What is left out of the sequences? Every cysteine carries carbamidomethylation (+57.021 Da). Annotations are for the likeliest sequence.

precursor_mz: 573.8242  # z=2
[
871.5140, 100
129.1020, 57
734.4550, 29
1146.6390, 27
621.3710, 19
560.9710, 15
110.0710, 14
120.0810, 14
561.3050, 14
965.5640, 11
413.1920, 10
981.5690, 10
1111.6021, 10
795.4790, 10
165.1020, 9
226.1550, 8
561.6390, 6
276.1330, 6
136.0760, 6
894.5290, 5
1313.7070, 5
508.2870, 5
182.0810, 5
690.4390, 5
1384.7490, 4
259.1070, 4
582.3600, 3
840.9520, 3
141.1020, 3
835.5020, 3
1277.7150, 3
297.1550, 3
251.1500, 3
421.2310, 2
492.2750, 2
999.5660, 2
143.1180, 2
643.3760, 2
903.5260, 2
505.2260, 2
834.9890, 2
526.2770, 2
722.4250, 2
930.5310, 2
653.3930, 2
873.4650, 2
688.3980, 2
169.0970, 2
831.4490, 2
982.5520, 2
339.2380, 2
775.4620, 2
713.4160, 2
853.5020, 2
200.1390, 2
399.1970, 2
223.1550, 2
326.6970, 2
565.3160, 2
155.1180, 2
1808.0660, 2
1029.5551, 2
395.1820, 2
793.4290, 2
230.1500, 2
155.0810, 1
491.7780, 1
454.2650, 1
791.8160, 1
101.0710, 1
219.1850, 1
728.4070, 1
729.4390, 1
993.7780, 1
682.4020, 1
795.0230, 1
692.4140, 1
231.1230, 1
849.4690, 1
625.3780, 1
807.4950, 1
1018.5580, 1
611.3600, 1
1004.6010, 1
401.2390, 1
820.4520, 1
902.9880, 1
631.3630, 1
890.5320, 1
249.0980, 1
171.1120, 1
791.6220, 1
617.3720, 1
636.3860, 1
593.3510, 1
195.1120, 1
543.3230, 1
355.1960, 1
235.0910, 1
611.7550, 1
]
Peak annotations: y1+ +Y = 182.0810; y4+ +RVA = 508.2870; y5+ +L = 621.3710; y6+ +L = 734.4550; y7+ +H = 871.5140; y8+ +Q = 999.5660; b2+ +FQ = 276.1330; b3+ +H = 413.1920; b4+ +L = 526.2770; b7+ +LRV = 894.5290; b8+ +A = 965.5640; y8-NH3+ = 982.5520; y8-NH3++ = 491.7780; b2-NH3+ = 259.1070; b3-H2O+ = 395.1820; precursor-NH3++ = 565.3160; precursor+ = 1146.6390; internal VA-CO = 143.1180; internal VA = 171.1120; internal HL-CO = 223.1550; internal HL = 251.1500; immonium Q = 101.0710; immonium H = 110.0710; immonium F = 120.0810; immonium Y = 136.0760
What it could be:
1. FQHLLRVAY: 99%
Elemental formula: C55H83N15O12
Theoretical neutral mass: 1145.6346 Da
Share of listed intensity explained: 52%
Protein: Ras and Rab interactor 1 (RIN1, Q13671)
Location: 624-632
Precursor neutral mass: 1145.634 Da

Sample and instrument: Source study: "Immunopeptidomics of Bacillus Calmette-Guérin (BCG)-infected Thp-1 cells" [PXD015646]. The sample: organism: Homo sapiens infected with Mycobacterium bovis BCG; strain: THP-1; material: macrophage-like cells (PMA-differentiated); treatment: infection with BCG-GFP; extract: HLA class I-bound peptides (W6/32 immunoprecipitation); fraction: pooled even HPLC fractions. The samples were not digested with a protease. Note that the instrument was Orbitrap Fusion Lumos.